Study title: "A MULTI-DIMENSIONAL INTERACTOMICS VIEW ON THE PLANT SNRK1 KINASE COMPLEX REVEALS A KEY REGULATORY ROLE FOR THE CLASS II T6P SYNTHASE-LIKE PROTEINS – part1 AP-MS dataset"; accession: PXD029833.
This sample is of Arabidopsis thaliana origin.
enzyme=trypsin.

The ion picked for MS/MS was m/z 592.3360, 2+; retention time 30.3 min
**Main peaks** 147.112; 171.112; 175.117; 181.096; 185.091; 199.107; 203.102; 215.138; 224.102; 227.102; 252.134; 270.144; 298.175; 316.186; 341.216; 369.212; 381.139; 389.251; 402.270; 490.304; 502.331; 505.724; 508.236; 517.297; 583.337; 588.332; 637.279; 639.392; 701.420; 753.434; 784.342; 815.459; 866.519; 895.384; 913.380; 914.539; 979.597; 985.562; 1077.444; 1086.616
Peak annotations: 147.112: y1; 402.270: y4; 517.297: y5; 588.332: y6; 701.420: y7; 815.459: y8; 985.562: y10; 1086.616: y11; 199.107: b2; 270.144: b3; 369.212: b4; 181.096: b2-H2O; 252.134: b3-H2O; 171.112: a2; 341.216: a4; 583.337: parent-H2O 2+
Matches: {"PTAVNLADAALK": "very strong"}
Chemical formula: C52H90N14O17; Error: -2.9 ppm; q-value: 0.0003